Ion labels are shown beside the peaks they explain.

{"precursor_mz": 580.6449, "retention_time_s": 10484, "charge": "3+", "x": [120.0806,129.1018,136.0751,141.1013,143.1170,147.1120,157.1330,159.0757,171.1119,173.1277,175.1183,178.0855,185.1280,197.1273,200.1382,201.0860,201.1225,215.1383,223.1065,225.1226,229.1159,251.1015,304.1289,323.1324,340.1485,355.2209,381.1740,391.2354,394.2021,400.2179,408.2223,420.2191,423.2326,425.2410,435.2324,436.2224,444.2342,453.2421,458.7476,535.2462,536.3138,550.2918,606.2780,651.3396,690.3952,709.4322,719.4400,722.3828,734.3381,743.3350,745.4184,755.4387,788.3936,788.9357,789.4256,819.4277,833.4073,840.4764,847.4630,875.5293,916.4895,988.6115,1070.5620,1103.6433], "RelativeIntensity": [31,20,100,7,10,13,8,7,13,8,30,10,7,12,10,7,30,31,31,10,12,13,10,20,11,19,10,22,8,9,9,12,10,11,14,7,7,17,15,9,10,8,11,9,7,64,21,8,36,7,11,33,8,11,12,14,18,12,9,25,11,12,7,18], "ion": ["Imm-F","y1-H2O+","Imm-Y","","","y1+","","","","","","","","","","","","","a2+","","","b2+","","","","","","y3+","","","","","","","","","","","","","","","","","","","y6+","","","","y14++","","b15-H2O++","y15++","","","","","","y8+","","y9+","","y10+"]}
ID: YSGTDIDLGVSLKPFK, probability 0.99
Modifications: none
Monoisotopic mass: 1738.9142 Da
Bond coverage: 8 of 15
Observed mass: 1738.913 Da

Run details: Experimental condition: organism: Synechococcus; treatment: cyanophage infection. The digesting enzyme was trypsin. Peptides were fragmented with HCD and the spectra were recorded on Q Exactive.